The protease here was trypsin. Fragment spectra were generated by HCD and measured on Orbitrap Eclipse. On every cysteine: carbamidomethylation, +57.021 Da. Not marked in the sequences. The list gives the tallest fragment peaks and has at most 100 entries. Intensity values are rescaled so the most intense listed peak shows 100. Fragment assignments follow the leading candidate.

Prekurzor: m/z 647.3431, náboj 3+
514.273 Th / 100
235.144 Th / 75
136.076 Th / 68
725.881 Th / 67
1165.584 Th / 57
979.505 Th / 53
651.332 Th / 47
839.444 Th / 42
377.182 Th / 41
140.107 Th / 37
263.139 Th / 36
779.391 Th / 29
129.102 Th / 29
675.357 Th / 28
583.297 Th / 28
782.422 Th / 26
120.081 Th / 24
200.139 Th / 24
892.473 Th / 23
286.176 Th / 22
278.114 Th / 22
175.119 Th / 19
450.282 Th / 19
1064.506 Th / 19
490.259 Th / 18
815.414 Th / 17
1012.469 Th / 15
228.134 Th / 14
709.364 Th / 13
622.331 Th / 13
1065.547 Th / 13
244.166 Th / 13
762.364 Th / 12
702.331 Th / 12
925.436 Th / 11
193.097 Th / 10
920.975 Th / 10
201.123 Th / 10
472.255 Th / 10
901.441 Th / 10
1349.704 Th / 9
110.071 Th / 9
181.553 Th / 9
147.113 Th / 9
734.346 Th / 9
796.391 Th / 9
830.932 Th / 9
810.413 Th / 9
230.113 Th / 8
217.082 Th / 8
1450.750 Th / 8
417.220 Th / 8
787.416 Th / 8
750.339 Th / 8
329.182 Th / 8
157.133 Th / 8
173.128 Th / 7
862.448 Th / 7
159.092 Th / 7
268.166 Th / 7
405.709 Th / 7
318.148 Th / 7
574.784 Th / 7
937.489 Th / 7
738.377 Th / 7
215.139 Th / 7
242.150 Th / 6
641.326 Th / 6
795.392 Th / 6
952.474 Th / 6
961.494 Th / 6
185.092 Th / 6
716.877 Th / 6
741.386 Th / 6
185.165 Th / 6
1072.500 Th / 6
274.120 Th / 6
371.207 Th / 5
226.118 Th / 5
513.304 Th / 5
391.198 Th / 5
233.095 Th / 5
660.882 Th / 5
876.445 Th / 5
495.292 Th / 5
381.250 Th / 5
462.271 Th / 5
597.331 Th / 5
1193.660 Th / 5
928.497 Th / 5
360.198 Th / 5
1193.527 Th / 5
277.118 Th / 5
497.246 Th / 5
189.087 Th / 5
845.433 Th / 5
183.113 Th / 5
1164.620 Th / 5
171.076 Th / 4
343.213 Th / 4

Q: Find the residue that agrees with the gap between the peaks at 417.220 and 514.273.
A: The interval measures 97.053 and matches proline (P), residue mass 97.053.

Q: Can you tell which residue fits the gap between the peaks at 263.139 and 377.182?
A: Peak-to-peak difference 114.043; matches asparagine (N), residue mass 114.043.

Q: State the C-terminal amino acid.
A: The residue is arginine (R).

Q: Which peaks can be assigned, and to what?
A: 175.119 is y1 | 360.198 is y3 | 417.220 is y4 | 514.273 is y5 | 651.332 is y6 | 779.391 is y7 | 892.473 is y8 | 979.505 is y9 | 1165.584 is y10 | 583.297 is y10^2+ | 1349.704 is y11 | 675.357 is y11^2+ | 1450.750 is y12 | 725.881 is y12^2+ | 782.422 is y13^2+ | 839.444 is y14^2+ | 920.975 is y15^2+ | 263.139 is b2 | 377.182 is b3 | 497.246 is y5-NH3 | 762.364 is y7-NH3 | 961.494 is y9-H2O | 574.784 is y10-NH3^2+ | 716.877 is y12-H2O^2+ | 830.932 is y14-NH3^2+ | 472.255 is b4-H2O | 810.413 is b14-H2O^2+ | 235.144 is a2 | 173.128 is int(SI-CO) | 183.113 is int(SI-H2O) | 200.139 is int(NI-CO) | 201.123 is int(SI) | 215.139 is int(IT) | 228.134 is int(NI) | 242.150 is int(IQ) | 268.166 is int(TK[Propionyl]-H2O) | 274.120 is int(WS) | 278.114 is int(YN) | 286.176 is int(TK[Propionyl]) | 329.182 is int(NIT) | 343.213 is int(K[Propionyl]W-CO) | 371.207 is int(K[Propionyl]W) | 391.198 is int(YNI) | 513.304 is int(NITK[Propionyl]) | 110.071 is imm H | 136.076 is imm Y | 159.092 is imm W

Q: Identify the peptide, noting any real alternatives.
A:
1. VYNITK[Propionyl]WSIQHPGGQR, 90%